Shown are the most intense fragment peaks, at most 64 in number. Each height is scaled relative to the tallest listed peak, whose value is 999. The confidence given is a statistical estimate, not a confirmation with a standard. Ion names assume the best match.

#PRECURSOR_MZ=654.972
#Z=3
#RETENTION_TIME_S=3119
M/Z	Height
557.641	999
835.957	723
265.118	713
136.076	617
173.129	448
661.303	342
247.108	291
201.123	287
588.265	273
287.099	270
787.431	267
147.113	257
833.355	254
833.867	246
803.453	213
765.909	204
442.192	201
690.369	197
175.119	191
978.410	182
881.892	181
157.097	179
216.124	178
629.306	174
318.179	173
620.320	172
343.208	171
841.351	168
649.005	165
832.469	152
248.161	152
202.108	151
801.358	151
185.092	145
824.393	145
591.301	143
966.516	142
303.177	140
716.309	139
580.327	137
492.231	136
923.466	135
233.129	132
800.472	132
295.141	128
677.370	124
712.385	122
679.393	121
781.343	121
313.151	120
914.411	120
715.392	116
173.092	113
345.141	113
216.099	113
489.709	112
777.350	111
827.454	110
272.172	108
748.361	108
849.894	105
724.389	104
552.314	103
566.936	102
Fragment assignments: {"a2": 173.129, "y1": 175.119, "b2": 201.123, "y2": 303.177, "y7^2": 489.709, "y14^3": 588.265, "y10-CH4SO^2": 629.306, "y10^2": 661.303, "y6-CH4SO": 777.350, "y12-NH3^2": 781.343, "y6": 841.351, "y14-CH4SO^2": 849.894, "y14^2": 881.892, "y7-CH4SO": 914.411, "y7": 978.410}
Suggested sequence: VTPSQEPFVHFDM(ox)EQR (prob. 0.90)
Molecular formula: C86H127N23O28S
Protein: Uncharacterized protein (Esi_0289_0008, D7FV53)
Residues: 960-975
Protein's organism: Ectocarpus siliculosus
Observed mass: 1961.894 Da
Probable second peptide in the scan: GDATYLVVTEDK/2 at m/z 655.83, with y1 147.113, b4 345.141, y4 492.231, y5 591.301, y6 690.369, y7 803.453, y8 966.516

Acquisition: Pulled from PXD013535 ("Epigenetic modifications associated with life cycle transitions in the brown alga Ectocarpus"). The sample derives from Ectocarpus siliculosus. Recorded for this sample: strain: Ec32; material: histones from isolated nuclei; extract: acid-extracted histones, SDS-PAGE gel band, protease digest. The protease here was trypsin. For these measurements the instrument was Q Exactive HF-X and fragmentation was done by HCD.